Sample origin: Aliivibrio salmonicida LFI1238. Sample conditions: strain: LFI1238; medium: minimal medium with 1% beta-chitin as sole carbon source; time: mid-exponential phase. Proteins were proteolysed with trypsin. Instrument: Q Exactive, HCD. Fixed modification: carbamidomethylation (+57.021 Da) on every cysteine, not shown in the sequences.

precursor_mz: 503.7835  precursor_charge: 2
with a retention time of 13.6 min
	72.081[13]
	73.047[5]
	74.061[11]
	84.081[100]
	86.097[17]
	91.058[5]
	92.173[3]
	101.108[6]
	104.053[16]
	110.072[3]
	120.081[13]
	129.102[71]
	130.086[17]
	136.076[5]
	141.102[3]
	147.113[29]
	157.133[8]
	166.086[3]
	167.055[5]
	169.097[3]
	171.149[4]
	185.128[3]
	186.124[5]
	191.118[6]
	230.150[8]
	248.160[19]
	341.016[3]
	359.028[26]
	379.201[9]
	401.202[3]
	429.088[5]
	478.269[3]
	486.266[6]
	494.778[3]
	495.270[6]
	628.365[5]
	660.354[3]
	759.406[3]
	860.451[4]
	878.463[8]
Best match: KGTELVMTK 99%
PTMs: none; Calculated mass: 1005.5529 Da; Intensity explained: 77%; Bonds covered: 6 of 8; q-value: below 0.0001; Protein match: Arginine/ornithine periplasmic binding protein-dependent transporter (aotJ, B6EH61); Species: Aliivibrio salmonicida
What each peak is:
72.081: imm. V
74.061: imm. T
84.081: imm. K-NH3
86.097: imm. L/I
101.108: a1
104.053: imm. M
129.102: y1-H2O
130.086: y1-NH3
147.113: y1
169.097: b2-NH3
186.124: b2
230.150: y2-H2O
248.160: y2
379.201: y3
401.202: int(GTEL)
478.269: y4
494.778: precursor-H2O(2+)
495.270: precursor-NH3(2+)
628.365: b6
759.406: b7
860.451: b8
878.463: y8